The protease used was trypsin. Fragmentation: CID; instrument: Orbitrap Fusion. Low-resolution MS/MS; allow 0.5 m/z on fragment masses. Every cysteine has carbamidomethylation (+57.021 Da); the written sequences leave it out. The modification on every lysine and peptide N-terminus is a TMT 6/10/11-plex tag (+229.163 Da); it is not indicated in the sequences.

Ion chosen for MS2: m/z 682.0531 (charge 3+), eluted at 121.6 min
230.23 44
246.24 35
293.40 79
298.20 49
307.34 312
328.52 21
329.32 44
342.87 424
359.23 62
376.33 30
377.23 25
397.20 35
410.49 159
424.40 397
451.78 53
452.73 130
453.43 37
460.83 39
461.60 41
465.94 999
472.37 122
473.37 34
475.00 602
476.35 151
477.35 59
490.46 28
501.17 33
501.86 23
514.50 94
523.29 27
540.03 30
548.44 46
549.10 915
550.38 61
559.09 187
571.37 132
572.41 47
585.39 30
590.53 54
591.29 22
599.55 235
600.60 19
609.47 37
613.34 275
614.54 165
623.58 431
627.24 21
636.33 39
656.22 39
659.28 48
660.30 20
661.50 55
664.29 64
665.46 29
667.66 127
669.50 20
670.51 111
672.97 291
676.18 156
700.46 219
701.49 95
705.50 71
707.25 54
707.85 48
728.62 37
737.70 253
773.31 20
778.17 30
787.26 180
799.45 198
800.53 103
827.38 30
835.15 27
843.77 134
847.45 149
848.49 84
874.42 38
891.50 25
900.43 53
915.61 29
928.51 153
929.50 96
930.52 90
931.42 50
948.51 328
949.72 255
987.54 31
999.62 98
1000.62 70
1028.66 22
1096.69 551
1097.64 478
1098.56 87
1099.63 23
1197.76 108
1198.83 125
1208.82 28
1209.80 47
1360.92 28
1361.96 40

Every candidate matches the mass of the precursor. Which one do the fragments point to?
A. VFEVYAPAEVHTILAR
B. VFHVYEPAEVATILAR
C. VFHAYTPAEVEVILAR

Answer: C

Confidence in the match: near certain, 99%
Matched peaks:
246.24	y2
307.34	b3^2
329.32	b1
342.87	b4^2
359.23	y3
424.40	b5^2
472.37	y4
473.37	y4 M+1
475.00	b6^2
476.35	b2
477.35	b2 M+1
549.10	y10^2
559.09	b8^2
571.37	y5
572.41	y5 M+1
585.39	a3
599.55	y11^2
613.34	b3
623.58	b9^2
672.97	b10^2
676.18	prec-H2O^3
700.46	y6
701.49	y6 M+1
737.70	b11^2
787.26	b12^2
799.45	y7
800.53	y7 M+1
843.77	b13^2
847.45	b5
848.49	b5 M+1
928.51	y8
929.50	y8 M+1
948.51	b6
999.62	y9
1000.62	y9 M+1
1096.69	y10
1097.64	y10 M+1
1197.76	y11